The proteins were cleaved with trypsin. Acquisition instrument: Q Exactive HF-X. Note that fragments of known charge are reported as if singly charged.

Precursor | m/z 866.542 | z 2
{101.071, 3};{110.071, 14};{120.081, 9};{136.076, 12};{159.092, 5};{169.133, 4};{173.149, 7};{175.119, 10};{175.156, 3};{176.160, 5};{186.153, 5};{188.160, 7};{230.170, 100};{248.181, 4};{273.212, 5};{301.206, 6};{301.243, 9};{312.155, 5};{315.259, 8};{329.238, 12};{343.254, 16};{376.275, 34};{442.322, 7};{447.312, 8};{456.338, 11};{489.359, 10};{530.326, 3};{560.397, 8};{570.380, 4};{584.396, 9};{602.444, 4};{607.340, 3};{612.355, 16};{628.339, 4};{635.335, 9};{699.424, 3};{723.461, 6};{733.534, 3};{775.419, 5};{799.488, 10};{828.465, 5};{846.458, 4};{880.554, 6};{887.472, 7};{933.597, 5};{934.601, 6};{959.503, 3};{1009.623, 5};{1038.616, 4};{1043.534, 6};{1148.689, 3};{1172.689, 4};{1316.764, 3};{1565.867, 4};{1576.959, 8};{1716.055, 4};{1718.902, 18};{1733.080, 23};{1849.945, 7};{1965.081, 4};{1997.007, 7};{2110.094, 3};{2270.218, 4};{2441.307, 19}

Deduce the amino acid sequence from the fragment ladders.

From precursor m/z 866.542 and charge 2+, the neutral mass comes to 1731.069 Da.

y series, C-terminal end first, starting from the mass of water plus a proton (19.018):
y1 376.275: +357.257 = K(+229.16)
y2 447.312: +71.037 = A
y3 560.397: +113.085 = L/I
y4 723.461: +163.064 = Y
y6 933.597: +210.136 = a gap (could be L/I + P, in either order)
y8 1148.689: +215.092 = a gap (could be N + T, or Q + S, in either order)
The last y ion falls 583.39 short of MH+, which corresponds to residues not identified by this step

The b ladder begins at 1.007 (a proton) and is read from the N-terminus:
b1 343.254: +342.247 = L/I with the terminal +229.16
b2 456.338: +113.084 = L/I
b3 584.396: +128.058 = Q
b5 799.488: +215.092 = a gap (could be N + T, or Q + S, in either order)
b7 1009.623: +210.135 = a gap (could be L/I + P, in either order)
b8 1172.689: +163.066 = Y
Gap between the last b ion and the whole peptide (MH+, less water): 541.38 = residues not identified by this step

These steps get as far as [TMT6plex]-LLQ[215.092 Da][210.135 Da]YLAK[TMT6plex], leaving the gaps open. Each L may be isoleucine.

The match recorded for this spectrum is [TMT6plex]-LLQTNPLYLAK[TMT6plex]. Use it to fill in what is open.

TN weighs 215.091, for the gap of 215.092.
PL weighs 210.137, for the gap of 210.135.
Calculated mass 1731.070 Da; observed 1731.069 Da.

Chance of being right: 99%
Fragment ions:
- 101.07: imm(Q)
- 136.08: imm(Y)
- 230.17: whole tag
- 315.26: a1
- 343.25: b1
- 376.28: y1
- 447.31: y2
- 456.34: b2
- 560.40: y3
- 584.40: b3
- 723.46: y4
- 799.49: b5
- 933.60: y6
- 934.60: y6 isotope
- 1009.62: b7
- 1148.69: y8
- 1172.69: b8